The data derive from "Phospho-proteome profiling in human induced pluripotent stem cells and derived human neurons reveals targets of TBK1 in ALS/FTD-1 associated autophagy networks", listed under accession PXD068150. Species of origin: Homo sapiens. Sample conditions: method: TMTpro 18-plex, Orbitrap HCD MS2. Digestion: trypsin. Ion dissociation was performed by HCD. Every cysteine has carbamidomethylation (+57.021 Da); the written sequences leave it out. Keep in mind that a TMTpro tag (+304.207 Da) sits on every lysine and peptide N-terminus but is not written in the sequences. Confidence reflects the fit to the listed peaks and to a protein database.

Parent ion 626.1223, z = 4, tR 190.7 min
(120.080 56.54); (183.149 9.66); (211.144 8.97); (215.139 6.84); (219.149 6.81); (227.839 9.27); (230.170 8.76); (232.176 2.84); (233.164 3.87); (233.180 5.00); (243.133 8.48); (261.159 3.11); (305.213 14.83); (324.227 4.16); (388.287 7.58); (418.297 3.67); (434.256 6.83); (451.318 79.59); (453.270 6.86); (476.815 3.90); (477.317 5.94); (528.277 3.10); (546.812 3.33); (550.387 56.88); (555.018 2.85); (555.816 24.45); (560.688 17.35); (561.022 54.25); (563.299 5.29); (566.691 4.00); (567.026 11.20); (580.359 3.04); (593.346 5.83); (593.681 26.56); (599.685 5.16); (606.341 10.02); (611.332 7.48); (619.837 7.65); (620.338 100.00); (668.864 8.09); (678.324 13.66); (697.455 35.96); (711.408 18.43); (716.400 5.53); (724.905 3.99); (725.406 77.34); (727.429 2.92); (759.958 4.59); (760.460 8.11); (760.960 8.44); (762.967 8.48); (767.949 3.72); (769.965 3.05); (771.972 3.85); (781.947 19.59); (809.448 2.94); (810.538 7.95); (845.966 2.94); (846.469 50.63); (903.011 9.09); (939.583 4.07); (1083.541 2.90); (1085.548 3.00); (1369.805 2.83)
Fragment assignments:
- 451.318: y1 +K
- 550.387: y2 +V
- 697.455: y3 +F
- 810.538: y4 +L
- 939.583: y5 +E
- 434.256: b1 +E
- 563.299: b2 +E
- 678.324: b3 +D
- 555.816: b4²⁺ +K
- 620.338: b5²⁺ +E
- 668.864: b6²⁺ +P
- 725.406: b7²⁺ +L
- 781.947: b8²⁺ +I
- 846.469: b9²⁺ +E
- 903.011: b10²⁺ +L
- 546.812: b4-H2O²⁺
- 611.332: b5-H2O²⁺
- 716.400: b7-H2O²⁺
- 183.149: int. PL-CO
- 211.144: int. PL
- 215.139: int. IE-CO
- 233.164: int. LF-CO
- 243.133: int. IE
- 261.159: int. LF
- 324.227: int. PLI
- 453.270: int. EPLI
- 120.080: immonium F
- 305.213: whole tag
ID: EEDKEPLIELFVK
Assignment confidence: 0.99
Not ruled out: -
Modifications: only the fixed ones; Calculated mass: 2500.4610 Da; Precursor mass error: -0.4 ppm; Matched intensity: 69%; Protein's organism: Homo sapiens; Precursor neutral mass: 2500.460 Da; Order taken from the database: none